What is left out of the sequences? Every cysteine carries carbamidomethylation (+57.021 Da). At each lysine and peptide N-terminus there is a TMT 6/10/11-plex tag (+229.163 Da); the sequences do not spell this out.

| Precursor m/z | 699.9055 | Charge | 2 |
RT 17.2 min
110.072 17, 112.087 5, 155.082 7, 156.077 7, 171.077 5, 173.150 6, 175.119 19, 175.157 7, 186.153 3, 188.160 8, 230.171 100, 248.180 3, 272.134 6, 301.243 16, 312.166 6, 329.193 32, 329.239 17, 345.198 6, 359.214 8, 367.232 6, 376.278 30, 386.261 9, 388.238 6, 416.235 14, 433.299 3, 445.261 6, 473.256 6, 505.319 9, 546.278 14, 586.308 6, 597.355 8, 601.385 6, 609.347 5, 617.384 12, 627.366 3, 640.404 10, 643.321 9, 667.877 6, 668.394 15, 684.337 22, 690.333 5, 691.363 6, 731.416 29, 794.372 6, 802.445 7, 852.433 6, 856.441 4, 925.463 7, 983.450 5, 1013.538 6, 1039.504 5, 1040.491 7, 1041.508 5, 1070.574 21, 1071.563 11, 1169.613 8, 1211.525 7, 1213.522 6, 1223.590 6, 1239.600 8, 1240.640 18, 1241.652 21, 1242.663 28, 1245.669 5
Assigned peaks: [(230.171, "cleaved tag"), (301.243, "a(1)"), (329.239, "b(1)"), (376.278, "y(1)"), (386.261, "b(2)"), (505.319, "y(2)"), (597.355, "b(4)"), (668.394, "b(5)"), (731.416, "y(4)"), (802.445, "y(5)"), (1013.538, "y(7)"), (1070.574, "y(8)")]
Putative IDs: {"VGPNAPEEK": "confident, 99%"}
Modified residues: only the fixed ones | Calculated monoisotopic mass: 1397.7920 Da | Precursor mass error: +3.2 ppm | Backbone bonds with an ion: 6 of 8 | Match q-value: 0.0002 | Order taken from the database: P3-N4, P6-E7

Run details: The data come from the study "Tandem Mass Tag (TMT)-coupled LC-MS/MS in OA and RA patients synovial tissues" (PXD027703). The sample under study is from Homo sapiens. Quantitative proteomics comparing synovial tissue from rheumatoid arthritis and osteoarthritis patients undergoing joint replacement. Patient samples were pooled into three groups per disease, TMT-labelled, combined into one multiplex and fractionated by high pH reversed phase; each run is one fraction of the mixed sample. The sample: run type: fraction series; material: synovial tissue; mixed groups: rheumatoid arthritis pools and osteoarthritis pools; extract: high pH reversed-phase peptide fraction. Peptides were generated by digestion with trypsin. Fragment spectra were generated by HCD and measured on Q Exactive.